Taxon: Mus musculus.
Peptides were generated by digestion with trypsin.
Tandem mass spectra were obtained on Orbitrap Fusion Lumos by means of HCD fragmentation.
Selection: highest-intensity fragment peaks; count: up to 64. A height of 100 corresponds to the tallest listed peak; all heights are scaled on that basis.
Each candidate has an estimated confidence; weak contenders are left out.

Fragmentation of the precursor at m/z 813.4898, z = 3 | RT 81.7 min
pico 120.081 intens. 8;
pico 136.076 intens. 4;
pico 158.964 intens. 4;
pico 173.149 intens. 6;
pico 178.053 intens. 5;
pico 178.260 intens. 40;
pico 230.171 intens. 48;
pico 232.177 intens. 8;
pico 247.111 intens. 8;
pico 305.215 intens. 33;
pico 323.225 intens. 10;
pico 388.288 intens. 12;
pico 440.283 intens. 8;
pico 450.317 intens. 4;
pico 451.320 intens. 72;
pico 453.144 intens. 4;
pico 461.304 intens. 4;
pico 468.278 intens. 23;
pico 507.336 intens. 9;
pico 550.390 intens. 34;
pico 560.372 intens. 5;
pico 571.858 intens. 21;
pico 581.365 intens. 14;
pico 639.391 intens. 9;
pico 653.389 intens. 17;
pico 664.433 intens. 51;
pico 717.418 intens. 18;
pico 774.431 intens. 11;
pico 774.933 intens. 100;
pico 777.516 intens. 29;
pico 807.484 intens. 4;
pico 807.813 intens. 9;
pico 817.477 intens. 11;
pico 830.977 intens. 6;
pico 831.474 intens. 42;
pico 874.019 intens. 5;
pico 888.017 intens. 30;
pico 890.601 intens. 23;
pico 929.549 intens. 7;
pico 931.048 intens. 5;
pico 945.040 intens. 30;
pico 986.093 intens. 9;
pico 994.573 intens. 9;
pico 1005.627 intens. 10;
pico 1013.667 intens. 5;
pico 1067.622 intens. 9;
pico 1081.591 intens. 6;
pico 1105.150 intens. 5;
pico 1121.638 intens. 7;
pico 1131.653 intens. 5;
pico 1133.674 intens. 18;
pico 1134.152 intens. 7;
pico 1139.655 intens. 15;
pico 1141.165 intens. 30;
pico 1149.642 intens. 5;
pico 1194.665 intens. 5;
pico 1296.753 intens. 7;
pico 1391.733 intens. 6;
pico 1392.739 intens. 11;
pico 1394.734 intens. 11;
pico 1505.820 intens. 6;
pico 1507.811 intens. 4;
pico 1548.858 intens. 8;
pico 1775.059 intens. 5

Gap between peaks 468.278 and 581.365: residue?
They sit 113.087 apart, and that matches leucine or isoleucine (L/I) (residue mass 113.084).

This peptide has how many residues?
The peptide is 12 residues long.

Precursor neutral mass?
Multiplying (m/z − 1.00728) by 3 gives a neutral mass of 2437.448 Da.

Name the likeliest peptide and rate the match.
1. [+304.2071]-YLK[+304.2071]EYQDLLNVK[+304.2071] | 0.99

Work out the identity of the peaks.
774.933 -> b7^2; 451.320 -> y1; 664.433 -> y3; 831.474 -> b8^2; 550.390 -> y2; 305.215 -> whole tag; 945.040 -> b10^2; 888.017 -> b9^2; 777.516 -> y4; 468.278 -> b1; 890.601 -> y5; 571.858 -> b4^2; 717.418 -> b6^2; 653.389 -> b5^2; 581.365 -> b2; 1005.627 -> y6; 994.573 -> b11^2; 986.093 -> y11^2; 507.336 -> b3^2; 807.813 -> p-NH3^3; 1548.858 -> b7; 440.283 -> a1; 929.549 -> y10^2; 1296.753 -> y8; 1013.667 -> b3; 136.076 -> Y immonium; 807.484 -> p-H2O^3

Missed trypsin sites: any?
Missed sites: 1, after K3.